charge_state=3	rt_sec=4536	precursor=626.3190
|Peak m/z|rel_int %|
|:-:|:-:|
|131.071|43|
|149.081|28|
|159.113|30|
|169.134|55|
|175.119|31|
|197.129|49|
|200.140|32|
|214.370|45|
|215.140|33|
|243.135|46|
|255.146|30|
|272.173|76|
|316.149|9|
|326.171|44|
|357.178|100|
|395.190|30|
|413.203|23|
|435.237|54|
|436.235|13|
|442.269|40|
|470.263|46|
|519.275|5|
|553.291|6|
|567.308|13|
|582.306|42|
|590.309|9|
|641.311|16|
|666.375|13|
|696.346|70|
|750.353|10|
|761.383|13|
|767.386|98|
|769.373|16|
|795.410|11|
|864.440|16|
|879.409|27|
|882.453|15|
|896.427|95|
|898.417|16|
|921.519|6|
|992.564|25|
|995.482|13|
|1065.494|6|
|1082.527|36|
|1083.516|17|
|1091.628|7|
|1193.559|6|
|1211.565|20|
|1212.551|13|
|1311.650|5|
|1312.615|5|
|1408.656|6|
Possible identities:
1. LENIPVESVEANFYPR (secure)
PTMs: none
Molecular formula: C85H129N21O27
Precursor error: -0.8 ppm
Intensity explained: 76%
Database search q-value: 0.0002
Species: Plasmodium falciparum
Observed mass: 1875.935 Da
Marked peaks:
ion	m/z
y1	175.119
y2	272.173
y3	435.237
y4	582.306
y5	696.346
y6	767.386
y7	896.427
y8	995.482
y9	1082.527
y10	1211.565
b2	243.135
b3	357.178
b4	470.263
b5	567.308
b6	666.375
b7	795.410
b8	882.453
y2-NH3	255.146
y6-NH3	750.353
y7-NH3	879.409
y9-NH3	1065.494
y10-H2O	1193.559
b8-H2O	864.440
a2	215.140
a4	442.269
PV-CO internal	169.134
PV internal	197.129
VES internal	316.149
PVE internal	326.171
PVES internal	413.203
PVESVE internal	641.311

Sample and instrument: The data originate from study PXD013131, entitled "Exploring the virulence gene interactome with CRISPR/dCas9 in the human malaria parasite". The sample was sourced from Plasmodium falciparum 3D7. The sample: strain: 3D7. The protease used was trypsin. Tandem mass spectra were obtained on Q Exactive HF-X by means of HCD fragmentation.